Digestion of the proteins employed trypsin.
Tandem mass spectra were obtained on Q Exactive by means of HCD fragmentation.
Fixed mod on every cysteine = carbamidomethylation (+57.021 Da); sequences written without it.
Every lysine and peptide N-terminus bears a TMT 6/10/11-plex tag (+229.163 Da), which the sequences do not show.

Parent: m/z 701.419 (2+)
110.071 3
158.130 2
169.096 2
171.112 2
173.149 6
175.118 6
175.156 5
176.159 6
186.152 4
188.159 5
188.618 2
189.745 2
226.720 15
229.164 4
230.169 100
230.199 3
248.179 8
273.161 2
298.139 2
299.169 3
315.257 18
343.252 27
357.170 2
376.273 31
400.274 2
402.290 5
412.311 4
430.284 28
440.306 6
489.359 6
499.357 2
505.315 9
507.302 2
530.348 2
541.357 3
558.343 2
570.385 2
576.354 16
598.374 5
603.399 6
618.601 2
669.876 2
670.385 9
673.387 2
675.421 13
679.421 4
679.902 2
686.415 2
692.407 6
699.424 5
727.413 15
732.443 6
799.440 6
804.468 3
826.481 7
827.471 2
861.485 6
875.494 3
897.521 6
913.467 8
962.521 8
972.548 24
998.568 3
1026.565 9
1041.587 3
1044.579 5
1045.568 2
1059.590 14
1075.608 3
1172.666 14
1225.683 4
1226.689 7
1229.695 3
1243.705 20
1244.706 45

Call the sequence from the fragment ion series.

A precursor at m/z 701.419 with charge 2+ means a neutral mass of 1400.823 Da.

y-ion ladder, read starting at the C-terminus, from H2O plus a proton (19.018):
y1 376.273: +357.255 = K(+229.16)
y2 505.315: +129.042 = E
y3 576.354: +71.039 = A
y4 675.421: +99.067 = V
y5 804.468: +129.047 = E
y6 875.494: +71.026 = A
y7 972.548: +97.054 = P
y8 1059.590: +87.042 = S
Delta mass, final y ion to intact peptide (MH+): 342.24 = L/I with the terminal +229.16

b series from the N-terminal end, starting value H+ (1.007):
b1 343.252: +342.245 = L/I with the terminal +229.16
b2 430.284: +87.032 = S
b4 598.374: +168.090 = a gap consistent with A + P
b5 727.413: +129.039 = E
b6 826.481: +99.068 = V
b7 897.521: +71.040 = A
b8 1026.565: +129.044 = E
Last b ion to whole peptide (MH+, less water): 357.26 = K(+229.16)

The match is LSPAEVAEK (calculated mass 1400.828 Da). Note that the steps do not separate L from I.

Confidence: 0.99
Fragment annotation:
376.27  y1
505.32  y2
576.35  y3
675.42  y4
804.47  y5
875.49  y6
972.55  y7
1059.59  y8
343.25  b1
430.28  b2
598.37  b4
727.41  b5
826.48  b6
897.52  b7
1026.57  b8
558.34  y3-H2O
1041.59  y8-H2O
315.26  a1
402.29  a2
570.39  a4
699.42  a5
998.57  a8
692.41  p-H2O++
298.14  internal PAE
230.17  intact tag
827.47  b6 13C